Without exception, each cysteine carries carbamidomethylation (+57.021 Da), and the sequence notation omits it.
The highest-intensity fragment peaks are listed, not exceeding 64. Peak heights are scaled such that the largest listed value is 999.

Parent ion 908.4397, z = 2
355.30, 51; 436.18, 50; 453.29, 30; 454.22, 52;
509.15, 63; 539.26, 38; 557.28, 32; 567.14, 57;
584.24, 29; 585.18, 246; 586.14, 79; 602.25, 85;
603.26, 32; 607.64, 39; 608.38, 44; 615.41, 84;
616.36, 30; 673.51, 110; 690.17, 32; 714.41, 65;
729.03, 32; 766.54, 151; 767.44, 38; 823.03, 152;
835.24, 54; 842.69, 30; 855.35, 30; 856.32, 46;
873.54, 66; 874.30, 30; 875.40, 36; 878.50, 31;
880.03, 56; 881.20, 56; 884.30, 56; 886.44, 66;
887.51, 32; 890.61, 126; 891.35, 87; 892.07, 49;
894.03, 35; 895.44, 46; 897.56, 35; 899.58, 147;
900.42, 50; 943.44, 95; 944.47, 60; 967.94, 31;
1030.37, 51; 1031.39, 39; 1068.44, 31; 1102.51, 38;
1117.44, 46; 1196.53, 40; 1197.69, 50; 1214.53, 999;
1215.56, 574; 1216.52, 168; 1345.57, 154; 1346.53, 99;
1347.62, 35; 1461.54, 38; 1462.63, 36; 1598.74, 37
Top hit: GNLGEMPSSGGDVFIHAK
Chance of being right: 0.99
Other candidates: -
Mods: none | Matched intensity: 70% | Cleavages seen: 12 of 17 | Residues whose order the peaks leave open: G4-E5, G11-D12, F14-I15, A17-K18
Annotation: [(355.30, "y3"), (453.29, "b5-H2O"), (454.22, "b5-NH3"), (584.24, "b6-H2O"), (585.18, "b6-NH3"), (586.14, "b6-NH3 13C"), (602.25, "b6"), (603.26, "b6 13C"), (615.41, "y5"), (616.36, "y5 13C"), (673.51, "y13^2"), (714.41, "y6"), (766.54, "y15^2"), (823.03, "y16^2"), (855.35, "b9-H2O"), (856.32, "b9-NH3"), (880.03, "y17^2"), (886.44, "y8"), (887.51, "y8 13C"), (899.58, "prec-H2O^2"), (943.44, "y9"), (944.47, "y9 13C"), (1102.51, "b12"), (1117.44, "y11"), (1196.53, "y12-H2O"), (1214.53, "y12"), (1215.56, "y12 13C"), (1345.57, "y13"), (1346.53, "y13 13C"), (1461.54, "b15"), (1462.63, "b15 13C"), (1598.74, "b16")]

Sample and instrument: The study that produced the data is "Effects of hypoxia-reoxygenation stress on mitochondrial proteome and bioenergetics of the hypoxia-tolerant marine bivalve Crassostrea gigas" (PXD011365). Origin (species): Magallana gigas. Conditions of this sample: material: gill mitochondria; extract: phosphoprotein-enriched mitochondrial proteins. The enzyme used for digestion was trypsin. Fragment m/z values are accurate only to about 0.5.